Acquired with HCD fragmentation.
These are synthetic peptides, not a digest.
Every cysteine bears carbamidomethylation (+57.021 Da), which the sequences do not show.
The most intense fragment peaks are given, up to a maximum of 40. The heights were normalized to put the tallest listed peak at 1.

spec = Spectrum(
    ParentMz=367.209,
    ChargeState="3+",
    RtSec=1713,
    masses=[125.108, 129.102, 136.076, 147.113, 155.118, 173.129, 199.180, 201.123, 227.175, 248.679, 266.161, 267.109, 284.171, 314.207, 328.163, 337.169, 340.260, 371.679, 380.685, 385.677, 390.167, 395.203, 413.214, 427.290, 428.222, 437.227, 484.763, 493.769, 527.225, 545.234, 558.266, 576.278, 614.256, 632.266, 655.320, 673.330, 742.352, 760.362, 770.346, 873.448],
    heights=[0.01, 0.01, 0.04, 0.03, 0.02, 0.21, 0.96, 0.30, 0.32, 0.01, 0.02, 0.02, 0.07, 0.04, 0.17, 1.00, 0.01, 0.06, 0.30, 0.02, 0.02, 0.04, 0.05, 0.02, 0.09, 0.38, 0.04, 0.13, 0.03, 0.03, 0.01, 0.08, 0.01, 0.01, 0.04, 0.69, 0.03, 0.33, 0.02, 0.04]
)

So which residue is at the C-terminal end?
K, lysine.

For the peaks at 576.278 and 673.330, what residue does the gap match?
They sit 97.052 apart, and that matches proline (P) (residue mass 97.053).

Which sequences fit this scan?
- LILSPYEHK (prob. 99%)

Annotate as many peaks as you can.
y5^2 (337.169); a2 (199.180); y5 (673.330); y7^2 (437.227); y6 (760.362); b2 (227.175); y6^2 (380.685); internal LS (201.123); internal LS-28 (173.129); y5-18^2 (328.163); y8^2 (493.769); y7-18^2 (428.222); y4 (576.278); y2 (284.171); y6-18^2 (371.679); y3 (413.214); y8-18^2 (484.763); y3-18 (395.203); internal ILS (314.207); imm(Y) (136.076); y5-18 (655.320); y7 (873.448); internal PYEH (527.225); y1 (147.113); y6-18 (742.352); y2-18 (266.161); b4 (427.290); internal PYE (390.167); internal EH (267.109); y4-18 (558.266); y1-18 (129.102); b3 (340.260)

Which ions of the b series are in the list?
b2, b3 and b4.

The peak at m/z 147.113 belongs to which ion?
The peak at m/z 147.113 is y1: the last residue (K), charge 1+.

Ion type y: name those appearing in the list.
y1, y2, y3, y4, y5, y6, y7 and y8.